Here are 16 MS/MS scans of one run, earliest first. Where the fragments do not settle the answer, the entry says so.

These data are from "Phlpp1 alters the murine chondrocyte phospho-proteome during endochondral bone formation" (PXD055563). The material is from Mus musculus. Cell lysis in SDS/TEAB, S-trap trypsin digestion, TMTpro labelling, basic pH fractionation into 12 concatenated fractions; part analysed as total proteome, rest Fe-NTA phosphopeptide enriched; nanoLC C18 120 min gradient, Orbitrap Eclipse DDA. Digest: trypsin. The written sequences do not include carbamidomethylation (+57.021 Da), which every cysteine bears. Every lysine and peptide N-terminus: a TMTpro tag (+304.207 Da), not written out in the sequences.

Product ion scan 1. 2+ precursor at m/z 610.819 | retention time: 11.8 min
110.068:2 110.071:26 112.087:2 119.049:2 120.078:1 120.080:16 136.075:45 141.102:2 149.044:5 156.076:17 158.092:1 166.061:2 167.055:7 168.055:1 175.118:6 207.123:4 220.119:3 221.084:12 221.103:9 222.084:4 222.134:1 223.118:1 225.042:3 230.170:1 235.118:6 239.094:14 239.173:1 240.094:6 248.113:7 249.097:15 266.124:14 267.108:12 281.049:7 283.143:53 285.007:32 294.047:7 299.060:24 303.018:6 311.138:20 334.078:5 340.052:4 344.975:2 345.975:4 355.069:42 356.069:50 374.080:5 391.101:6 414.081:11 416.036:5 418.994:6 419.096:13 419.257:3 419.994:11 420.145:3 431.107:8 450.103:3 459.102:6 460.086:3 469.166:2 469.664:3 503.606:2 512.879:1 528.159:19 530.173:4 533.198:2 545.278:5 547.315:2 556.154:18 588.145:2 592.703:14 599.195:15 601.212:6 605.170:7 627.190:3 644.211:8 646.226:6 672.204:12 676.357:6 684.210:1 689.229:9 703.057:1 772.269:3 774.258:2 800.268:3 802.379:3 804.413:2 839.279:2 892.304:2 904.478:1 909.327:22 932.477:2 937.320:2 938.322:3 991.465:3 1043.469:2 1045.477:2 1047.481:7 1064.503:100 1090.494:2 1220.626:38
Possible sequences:
1. NQEQQNR (prob. 55%)
2. other (prob. 45%)
Annotation:
| m/z | ion |
|---|---|
| 175.12 | y1 |
| 545.28 | y4 |
| 802.38 | y6 |
| 419.26 | b1 |
| 547.32 | b2 |
| 676.36 | b3 |
| 804.41 | b4 |
| 932.48 | b5 |
| 158.09 | y1-NH3 |
| 904.48 | a5 |
| 1220.63 | p |
| 112.09 | immonium R-NH3 |

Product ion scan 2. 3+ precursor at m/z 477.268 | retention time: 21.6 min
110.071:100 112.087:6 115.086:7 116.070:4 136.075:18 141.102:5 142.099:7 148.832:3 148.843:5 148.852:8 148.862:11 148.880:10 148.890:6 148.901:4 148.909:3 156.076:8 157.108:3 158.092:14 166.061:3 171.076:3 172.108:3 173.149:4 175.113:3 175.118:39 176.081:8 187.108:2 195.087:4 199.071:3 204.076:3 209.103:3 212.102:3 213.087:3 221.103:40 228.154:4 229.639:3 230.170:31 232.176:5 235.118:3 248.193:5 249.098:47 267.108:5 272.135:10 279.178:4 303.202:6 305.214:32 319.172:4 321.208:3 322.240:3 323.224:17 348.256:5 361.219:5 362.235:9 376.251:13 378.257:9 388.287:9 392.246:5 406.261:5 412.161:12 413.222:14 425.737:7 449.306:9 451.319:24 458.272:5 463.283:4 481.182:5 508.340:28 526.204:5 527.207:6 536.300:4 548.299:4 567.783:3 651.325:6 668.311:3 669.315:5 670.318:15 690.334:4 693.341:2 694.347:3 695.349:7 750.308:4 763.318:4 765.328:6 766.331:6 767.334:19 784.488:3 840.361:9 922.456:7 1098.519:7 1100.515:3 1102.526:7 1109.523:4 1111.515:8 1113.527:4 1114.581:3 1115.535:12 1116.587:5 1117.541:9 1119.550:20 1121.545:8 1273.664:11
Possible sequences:
1. SSGDRDGK (prob. 70%)
2. other (prob. 30%)
Annotation:
| m/z | ion |
|---|---|
| 451.32 | y1 |
| 508.34 | y2 |
| 392.25 | b1 |
| 536.30 | b3 |
| 651.33 | b4 |
| 922.46 | b6 |
| 112.09 | immonium R-NH3 |
| 305.21 | whole tag |

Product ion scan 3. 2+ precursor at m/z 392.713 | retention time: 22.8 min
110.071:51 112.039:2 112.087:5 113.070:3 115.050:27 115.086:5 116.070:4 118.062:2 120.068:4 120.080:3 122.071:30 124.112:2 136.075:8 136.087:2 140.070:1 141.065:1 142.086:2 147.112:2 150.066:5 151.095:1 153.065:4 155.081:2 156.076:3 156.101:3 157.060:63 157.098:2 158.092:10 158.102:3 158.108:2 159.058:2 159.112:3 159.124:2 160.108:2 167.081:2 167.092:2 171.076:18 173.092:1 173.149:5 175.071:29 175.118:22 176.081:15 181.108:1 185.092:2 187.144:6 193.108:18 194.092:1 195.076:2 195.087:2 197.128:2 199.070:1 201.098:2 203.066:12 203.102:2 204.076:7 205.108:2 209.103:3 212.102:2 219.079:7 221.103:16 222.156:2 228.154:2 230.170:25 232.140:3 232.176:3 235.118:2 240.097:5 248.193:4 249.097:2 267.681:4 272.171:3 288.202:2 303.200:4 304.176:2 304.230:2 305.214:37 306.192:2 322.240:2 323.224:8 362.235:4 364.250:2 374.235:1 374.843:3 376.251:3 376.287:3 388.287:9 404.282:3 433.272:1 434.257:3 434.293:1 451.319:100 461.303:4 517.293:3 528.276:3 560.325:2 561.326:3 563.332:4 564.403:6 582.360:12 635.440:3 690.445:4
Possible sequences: none found

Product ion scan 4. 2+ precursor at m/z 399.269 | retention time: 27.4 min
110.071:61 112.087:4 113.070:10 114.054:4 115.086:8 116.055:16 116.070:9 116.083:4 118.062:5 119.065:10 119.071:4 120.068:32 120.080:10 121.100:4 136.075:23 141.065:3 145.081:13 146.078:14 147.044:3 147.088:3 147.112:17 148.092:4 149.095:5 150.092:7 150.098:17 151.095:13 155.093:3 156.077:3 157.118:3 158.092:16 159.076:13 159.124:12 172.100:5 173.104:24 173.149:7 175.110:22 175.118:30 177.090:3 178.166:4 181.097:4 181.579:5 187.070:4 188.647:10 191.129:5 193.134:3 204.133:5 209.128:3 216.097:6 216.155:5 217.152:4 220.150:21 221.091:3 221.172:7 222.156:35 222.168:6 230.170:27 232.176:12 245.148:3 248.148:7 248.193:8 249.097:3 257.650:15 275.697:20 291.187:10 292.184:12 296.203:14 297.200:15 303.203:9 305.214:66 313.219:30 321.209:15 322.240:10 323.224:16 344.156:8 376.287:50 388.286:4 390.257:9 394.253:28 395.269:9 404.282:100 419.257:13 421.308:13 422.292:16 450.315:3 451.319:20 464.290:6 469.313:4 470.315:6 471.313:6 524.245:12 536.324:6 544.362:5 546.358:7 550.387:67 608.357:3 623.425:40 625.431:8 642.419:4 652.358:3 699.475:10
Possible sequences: none found

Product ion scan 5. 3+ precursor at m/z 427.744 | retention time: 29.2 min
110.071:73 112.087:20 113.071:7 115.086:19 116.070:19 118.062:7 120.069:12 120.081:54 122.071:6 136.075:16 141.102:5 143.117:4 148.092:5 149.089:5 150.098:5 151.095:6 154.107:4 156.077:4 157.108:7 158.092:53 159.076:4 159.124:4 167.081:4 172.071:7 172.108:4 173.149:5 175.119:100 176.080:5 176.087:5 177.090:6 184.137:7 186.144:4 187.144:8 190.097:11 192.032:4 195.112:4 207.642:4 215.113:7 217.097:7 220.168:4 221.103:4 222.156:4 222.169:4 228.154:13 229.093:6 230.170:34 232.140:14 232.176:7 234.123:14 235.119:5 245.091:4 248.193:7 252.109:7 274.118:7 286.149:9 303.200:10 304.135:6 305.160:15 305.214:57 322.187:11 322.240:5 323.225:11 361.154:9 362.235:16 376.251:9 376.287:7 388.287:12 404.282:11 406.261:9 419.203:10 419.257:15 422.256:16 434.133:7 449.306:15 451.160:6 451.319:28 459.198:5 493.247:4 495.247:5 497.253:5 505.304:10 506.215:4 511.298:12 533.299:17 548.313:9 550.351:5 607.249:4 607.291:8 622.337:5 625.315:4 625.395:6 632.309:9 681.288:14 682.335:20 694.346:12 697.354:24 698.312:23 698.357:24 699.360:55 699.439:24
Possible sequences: not identified

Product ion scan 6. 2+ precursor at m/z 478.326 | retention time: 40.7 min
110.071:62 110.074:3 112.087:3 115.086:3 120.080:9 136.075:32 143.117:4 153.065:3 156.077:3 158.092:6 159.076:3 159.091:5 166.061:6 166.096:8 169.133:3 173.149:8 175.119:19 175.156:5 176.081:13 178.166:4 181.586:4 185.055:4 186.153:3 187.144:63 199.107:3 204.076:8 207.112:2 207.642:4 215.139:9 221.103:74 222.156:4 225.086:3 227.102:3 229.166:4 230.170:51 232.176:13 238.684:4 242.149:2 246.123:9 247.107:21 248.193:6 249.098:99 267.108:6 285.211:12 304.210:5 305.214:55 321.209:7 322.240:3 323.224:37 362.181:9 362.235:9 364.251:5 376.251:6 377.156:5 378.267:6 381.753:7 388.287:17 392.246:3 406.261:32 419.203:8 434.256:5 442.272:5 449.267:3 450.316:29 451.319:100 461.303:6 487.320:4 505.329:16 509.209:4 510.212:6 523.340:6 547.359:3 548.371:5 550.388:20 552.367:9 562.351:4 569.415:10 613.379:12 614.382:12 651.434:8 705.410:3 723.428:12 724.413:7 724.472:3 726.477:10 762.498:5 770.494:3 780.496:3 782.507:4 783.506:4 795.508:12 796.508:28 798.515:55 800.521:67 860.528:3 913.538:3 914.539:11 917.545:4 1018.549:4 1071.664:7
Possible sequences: unknown

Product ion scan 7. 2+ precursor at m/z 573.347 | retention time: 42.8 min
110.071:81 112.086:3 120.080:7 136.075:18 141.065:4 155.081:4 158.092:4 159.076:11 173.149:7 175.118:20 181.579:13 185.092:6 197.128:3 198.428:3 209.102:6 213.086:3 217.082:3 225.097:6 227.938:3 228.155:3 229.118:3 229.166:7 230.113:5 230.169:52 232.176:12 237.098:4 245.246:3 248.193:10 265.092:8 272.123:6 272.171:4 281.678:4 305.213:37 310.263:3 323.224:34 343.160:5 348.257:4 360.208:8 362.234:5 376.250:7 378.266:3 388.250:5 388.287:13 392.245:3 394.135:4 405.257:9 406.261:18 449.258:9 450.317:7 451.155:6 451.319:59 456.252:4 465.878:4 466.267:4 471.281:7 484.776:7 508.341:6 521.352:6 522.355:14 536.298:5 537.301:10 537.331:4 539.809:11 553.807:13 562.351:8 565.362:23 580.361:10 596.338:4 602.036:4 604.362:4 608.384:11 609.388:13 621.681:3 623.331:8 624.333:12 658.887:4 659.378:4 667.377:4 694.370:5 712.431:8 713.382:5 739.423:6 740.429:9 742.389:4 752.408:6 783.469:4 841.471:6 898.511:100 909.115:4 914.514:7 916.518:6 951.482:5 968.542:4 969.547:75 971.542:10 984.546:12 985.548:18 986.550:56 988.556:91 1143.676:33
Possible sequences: none found

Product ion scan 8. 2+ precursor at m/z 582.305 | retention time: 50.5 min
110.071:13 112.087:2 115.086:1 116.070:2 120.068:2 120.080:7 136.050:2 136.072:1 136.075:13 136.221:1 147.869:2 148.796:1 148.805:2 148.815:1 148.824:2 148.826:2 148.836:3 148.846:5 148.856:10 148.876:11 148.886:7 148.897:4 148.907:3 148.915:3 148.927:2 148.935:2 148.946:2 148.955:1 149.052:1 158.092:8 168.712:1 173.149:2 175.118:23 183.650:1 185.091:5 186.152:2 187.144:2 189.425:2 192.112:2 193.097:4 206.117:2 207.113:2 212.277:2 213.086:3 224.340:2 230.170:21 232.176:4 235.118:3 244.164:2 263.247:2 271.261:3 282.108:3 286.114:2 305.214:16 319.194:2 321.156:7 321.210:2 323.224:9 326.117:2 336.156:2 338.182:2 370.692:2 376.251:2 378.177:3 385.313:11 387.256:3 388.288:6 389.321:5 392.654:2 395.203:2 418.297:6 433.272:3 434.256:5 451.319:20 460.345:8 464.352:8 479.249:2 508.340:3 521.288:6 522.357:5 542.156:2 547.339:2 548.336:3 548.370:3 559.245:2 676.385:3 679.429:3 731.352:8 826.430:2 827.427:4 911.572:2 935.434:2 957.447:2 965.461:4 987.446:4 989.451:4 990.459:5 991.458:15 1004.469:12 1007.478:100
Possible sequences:
1. ESFTGYR (prob. 40%)
2. other (prob. 60%)
Annotation:
| m/z | ion |
|---|---|
| 175.12 | y1 |
| 338.18 | y2 |
| 395.20 | y3 |
| 434.26 | b1 |
| 521.29 | b2 |
| 826.43 | b5 |
| 158.09 | y1-NH3 |
| 321.16 | y2-NH3 |
| 378.18 | y3-NH3 |
| 112.09 | immonium R-NH3 |
| 120.08 | immonium F |
| 136.08 | immonium Y |
| 305.21 | whole tag |

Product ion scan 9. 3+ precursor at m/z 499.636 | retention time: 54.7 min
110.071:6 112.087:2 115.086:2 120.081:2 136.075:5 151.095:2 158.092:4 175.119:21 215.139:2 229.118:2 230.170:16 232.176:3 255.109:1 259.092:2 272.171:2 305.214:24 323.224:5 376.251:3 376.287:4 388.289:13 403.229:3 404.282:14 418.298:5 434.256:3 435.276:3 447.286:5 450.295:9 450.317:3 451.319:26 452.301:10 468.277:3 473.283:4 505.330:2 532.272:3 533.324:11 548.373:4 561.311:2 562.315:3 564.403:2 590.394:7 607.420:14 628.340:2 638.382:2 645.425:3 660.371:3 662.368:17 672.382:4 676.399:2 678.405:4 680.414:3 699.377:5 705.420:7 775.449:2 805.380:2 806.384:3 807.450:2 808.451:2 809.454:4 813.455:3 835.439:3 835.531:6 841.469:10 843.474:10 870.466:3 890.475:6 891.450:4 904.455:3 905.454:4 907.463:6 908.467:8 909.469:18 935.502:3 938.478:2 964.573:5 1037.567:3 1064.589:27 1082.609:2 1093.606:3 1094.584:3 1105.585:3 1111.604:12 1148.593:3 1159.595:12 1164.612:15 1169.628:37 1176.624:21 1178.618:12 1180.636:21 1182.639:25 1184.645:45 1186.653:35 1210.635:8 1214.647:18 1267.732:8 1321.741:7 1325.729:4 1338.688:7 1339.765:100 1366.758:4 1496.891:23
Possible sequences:
1. VEELDRK (prob. 90%)
Matched intensity: 20% | Stretches of unproven order: none
Annotation:
| m/z | ion |
|---|---|
| 451.32 | y1 |
| 607.42 | y2 |
| 835.53 | y4 |
| 964.57 | y5 |
| 1093.61 | y6 |
| 404.28 | b1 |
| 533.32 | b2 |
| 662.37 | b3 |
| 775.45 | b4 |
| 890.48 | b5 |
| 590.39 | y2-NH3 |
| 705.42 | y3-NH3 |
| 376.29 | a1 |
| 505.33 | a2 |
| 1496.89 | p |
| 112.09 | immonium R-NH3 |
| 305.21 | whole tag |

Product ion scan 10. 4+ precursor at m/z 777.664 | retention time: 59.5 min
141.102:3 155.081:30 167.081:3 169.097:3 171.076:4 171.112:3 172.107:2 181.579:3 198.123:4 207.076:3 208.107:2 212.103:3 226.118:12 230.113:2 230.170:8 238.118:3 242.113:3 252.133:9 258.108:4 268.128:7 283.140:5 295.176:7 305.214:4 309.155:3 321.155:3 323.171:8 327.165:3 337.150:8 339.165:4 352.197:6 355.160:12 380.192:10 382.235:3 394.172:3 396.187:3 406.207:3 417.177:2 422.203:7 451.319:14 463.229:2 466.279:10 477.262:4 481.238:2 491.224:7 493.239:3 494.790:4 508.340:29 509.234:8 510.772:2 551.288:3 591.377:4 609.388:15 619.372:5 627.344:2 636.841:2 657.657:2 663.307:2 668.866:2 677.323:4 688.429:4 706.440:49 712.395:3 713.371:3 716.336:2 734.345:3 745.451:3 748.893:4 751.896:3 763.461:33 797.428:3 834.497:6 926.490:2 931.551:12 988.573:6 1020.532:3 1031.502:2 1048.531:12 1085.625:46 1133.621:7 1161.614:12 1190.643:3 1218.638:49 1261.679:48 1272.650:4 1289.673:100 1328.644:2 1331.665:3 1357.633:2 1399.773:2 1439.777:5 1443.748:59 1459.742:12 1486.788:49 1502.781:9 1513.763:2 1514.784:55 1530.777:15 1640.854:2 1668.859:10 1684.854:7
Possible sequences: none found

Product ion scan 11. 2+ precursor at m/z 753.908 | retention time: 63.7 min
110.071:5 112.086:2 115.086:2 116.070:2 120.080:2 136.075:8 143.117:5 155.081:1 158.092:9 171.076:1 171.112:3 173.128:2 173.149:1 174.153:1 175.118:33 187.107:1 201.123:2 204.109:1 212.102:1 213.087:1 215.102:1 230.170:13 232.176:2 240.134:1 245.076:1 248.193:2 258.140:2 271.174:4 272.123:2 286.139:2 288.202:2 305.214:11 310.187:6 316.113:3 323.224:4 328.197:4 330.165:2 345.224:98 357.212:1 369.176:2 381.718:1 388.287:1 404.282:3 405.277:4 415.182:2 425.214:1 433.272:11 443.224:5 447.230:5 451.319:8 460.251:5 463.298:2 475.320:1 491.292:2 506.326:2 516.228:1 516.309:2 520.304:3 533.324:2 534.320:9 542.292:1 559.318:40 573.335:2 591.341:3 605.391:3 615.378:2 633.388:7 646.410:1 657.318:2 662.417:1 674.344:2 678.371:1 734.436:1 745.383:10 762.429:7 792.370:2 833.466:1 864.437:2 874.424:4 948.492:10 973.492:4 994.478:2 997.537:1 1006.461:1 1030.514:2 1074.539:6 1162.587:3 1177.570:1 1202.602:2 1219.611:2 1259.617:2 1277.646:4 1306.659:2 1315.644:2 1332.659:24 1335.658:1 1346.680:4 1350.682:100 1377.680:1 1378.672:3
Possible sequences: none found

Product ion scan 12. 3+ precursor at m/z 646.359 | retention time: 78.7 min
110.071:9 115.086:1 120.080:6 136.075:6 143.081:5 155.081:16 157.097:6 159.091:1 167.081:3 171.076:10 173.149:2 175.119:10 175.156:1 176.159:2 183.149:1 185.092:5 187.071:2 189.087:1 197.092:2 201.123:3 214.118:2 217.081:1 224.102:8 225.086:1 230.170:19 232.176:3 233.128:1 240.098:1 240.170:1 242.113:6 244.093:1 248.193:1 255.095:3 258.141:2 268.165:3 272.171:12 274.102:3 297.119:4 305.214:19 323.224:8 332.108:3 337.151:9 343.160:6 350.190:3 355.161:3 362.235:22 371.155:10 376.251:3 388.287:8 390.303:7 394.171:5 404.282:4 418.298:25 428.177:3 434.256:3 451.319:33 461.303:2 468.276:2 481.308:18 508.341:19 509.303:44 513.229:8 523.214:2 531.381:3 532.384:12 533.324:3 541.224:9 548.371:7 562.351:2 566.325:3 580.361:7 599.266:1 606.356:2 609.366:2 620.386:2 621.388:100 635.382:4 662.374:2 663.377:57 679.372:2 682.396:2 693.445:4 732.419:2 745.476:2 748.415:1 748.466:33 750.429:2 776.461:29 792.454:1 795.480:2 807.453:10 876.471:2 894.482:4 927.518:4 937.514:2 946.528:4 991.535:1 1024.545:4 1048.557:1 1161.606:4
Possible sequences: unknown

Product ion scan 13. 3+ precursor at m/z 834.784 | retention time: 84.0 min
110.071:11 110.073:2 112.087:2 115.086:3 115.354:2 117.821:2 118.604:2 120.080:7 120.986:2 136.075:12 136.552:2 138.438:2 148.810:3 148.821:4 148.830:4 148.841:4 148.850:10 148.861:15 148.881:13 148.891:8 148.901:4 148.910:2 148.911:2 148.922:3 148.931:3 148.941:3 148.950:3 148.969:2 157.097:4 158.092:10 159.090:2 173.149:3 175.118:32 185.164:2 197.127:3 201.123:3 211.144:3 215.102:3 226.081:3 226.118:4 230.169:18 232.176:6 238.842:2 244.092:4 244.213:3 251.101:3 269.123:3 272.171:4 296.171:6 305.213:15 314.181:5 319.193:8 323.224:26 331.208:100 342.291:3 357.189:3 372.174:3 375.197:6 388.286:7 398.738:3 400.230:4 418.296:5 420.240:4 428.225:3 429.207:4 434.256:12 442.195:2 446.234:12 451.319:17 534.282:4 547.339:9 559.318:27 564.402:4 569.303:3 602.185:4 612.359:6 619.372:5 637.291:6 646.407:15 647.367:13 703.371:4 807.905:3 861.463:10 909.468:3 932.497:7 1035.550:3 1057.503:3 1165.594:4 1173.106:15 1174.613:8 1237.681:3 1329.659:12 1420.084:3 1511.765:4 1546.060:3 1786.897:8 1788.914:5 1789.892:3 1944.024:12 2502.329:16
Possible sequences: unassigned

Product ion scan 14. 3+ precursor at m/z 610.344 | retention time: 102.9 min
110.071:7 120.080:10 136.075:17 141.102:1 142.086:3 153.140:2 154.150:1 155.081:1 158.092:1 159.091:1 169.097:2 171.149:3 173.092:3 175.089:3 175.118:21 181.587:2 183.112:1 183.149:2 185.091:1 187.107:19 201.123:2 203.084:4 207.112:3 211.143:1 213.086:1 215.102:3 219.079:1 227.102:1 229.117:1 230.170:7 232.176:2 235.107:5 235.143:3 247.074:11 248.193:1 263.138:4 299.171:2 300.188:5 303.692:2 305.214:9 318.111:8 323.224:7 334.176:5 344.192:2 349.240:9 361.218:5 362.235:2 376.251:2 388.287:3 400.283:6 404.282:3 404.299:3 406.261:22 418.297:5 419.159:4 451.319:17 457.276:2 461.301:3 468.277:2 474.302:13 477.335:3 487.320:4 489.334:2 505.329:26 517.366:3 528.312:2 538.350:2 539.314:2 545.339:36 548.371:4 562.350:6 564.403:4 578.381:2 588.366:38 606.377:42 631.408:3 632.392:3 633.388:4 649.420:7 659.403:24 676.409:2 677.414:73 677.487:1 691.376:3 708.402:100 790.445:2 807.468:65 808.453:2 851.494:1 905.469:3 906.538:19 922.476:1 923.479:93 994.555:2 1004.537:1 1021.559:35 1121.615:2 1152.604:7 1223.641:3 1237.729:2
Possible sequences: unassigned

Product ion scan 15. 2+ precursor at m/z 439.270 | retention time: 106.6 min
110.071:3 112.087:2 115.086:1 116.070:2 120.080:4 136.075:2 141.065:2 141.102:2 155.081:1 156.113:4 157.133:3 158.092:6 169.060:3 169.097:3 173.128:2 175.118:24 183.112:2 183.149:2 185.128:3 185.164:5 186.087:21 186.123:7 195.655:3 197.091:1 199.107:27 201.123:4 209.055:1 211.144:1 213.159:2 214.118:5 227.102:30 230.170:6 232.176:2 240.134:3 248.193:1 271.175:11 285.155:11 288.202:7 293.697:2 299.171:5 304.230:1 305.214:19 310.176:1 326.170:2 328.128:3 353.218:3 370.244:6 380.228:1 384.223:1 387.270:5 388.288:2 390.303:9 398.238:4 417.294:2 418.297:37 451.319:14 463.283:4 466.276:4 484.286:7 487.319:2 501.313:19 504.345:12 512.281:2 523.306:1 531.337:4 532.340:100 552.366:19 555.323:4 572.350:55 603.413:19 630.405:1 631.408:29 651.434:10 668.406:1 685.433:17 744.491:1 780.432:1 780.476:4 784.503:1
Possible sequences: not identified

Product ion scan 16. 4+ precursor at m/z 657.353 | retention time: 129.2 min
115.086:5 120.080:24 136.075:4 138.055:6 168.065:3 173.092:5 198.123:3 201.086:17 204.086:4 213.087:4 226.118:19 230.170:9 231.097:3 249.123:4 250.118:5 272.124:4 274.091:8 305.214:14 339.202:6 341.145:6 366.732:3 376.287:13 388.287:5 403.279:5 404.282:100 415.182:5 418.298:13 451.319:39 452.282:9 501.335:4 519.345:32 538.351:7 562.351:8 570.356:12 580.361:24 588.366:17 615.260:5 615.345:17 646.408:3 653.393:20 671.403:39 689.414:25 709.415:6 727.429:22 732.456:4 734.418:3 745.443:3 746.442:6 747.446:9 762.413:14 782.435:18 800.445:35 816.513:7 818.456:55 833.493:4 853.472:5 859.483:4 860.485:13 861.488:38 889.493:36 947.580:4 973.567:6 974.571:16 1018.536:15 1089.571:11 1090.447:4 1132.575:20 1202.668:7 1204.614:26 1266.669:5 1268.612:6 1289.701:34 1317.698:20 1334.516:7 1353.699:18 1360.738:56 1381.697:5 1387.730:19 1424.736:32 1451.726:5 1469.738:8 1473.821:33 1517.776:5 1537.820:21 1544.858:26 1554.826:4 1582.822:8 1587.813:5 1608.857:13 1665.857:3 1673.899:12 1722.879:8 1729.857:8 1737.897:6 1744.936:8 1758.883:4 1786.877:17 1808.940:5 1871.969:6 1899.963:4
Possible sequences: unassigned